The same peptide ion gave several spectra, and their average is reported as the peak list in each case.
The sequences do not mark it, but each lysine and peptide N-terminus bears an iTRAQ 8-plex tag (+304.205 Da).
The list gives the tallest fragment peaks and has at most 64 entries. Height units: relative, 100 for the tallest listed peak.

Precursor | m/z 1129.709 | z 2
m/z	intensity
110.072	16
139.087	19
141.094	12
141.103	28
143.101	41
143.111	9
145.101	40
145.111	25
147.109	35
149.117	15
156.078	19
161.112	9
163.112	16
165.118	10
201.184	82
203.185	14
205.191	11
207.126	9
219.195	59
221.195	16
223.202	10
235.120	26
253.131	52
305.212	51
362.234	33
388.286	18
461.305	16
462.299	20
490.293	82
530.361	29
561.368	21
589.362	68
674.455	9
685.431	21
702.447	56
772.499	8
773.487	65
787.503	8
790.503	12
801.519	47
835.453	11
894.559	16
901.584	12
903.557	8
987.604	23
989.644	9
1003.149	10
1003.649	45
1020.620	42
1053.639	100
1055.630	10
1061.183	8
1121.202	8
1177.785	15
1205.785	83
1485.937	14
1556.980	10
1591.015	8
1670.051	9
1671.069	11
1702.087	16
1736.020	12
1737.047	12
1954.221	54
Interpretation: GQVLAKPGTIKPH
Conf.: 99%
Alternative assignments: nothing close
Modifications: only the fixed ones
Chemical formula: C82[13C]21H176N27[15N]3O25
Calculated mass: 2257.4038 Da
Order not fixed by the main ion series: P7-I10
Assignments: [(1053.64, "y7+"), (1205.79, "b6+"), (490.29, "b2+"), (589.36, "b3+"), (773.49, "b5+"), (702.45, "b4+"), (253.13, "y2+"), (305.21, "whole tag"), (801.52, "int. PGTIK"), (1003.65, "b11++"), (362.23, "b1+"), (530.36, "int. KP"), (235.12, "y2-H2O+"), (561.37, "a3+"), (685.43, "y3+"), (462.30, "a2+"), (156.08, "y1+"), (110.07, "imm H"), (1177.79, "a6+"), (1485.94, "y8+"), (1671.07, "y10+ 13C"), (1556.98, "y9+"), (1670.05, "y10+"), (674.46, "a4+"), (787.50, "b10++"), (1121.20, "p-NH3++")]

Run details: The material is from Escherichia coli. Fragmentation type: HCD.